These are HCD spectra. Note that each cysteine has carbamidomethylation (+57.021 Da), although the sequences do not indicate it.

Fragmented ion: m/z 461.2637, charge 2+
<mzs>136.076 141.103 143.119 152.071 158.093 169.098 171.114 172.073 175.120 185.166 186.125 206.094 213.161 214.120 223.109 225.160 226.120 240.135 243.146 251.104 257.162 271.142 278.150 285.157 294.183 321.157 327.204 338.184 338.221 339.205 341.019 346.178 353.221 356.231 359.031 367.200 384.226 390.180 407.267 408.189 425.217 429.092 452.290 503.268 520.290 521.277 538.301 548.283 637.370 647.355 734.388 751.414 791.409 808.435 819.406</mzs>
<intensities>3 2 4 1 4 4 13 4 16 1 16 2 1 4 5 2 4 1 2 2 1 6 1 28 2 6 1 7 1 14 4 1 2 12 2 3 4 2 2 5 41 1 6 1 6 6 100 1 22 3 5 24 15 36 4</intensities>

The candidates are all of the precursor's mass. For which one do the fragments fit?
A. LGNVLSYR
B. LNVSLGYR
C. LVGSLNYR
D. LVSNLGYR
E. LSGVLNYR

Candidate A. The number of matched b and y ions is 10 for A, 4 for B, 4 for C, 4 for D and 3 for E.

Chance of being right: 99%
What each peak is: 136.076 [imm Y], 143.119 [a2], 158.093 [y1-17], 171.114 [b2], 172.073 [internal GN], 175.120 [y1], 185.166 [internal VL-28], 186.125 [internal NV-28], 213.161 [internal VL], 214.120 [internal NV], 223.109 [internal SY-28], 251.104 [internal SY], 257.162 [a3], 271.142 [internal GNV], 285.157 [b3], 321.157 [y2-17], 327.204 [internal NVL], 338.184 [y2], 356.231 [a4], 367.200 [b4-17], 384.226 [b4], 408.189 [y3-17], 425.217 [y3], 520.290 [y4-18], 521.277 [y4-17], 538.301 [y4], 637.370 [y5], 734.388 [y6-17], 751.414 [y6], 791.409 [y7-17], 808.435 [y7]